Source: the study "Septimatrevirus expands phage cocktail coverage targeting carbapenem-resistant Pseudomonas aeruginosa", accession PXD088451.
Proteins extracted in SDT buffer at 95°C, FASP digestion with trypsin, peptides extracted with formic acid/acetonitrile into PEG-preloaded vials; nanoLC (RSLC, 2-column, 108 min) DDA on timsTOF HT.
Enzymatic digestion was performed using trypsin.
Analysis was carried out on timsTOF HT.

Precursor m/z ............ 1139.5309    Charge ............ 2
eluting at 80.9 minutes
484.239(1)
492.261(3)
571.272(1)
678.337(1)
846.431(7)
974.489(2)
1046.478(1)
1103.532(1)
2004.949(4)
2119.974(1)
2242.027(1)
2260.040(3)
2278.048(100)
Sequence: ASDPLSSTTWEEQPAWSVMR
Posterior probability: 0.99
PTMs: none
Formula: C99H148N26O34S
Monoisotopic mass: 2277.0372 Da
Mass error: +4.4 ppm
Share of listed intensity explained: 97%
Neutral mass: 2277.047 Da
Specificity: one end was not made by the enzyme
Order not fixed by the main ion series: A1-S2, P4-L5, S7-W10, P14-A15, S17-R20
Identified fragments:
* 484.24 = b(5)
* 492.26 = y(4)
* 571.27 = b(6)
* 678.34 = y(5)
* 846.43 = y(7)
* 974.49 = y(8)
* 1046.48 = b(10)
* 1103.53 = y(9)
* 2004.95 = y(17)
* 2119.97 = y(18)
* 2278.05 = p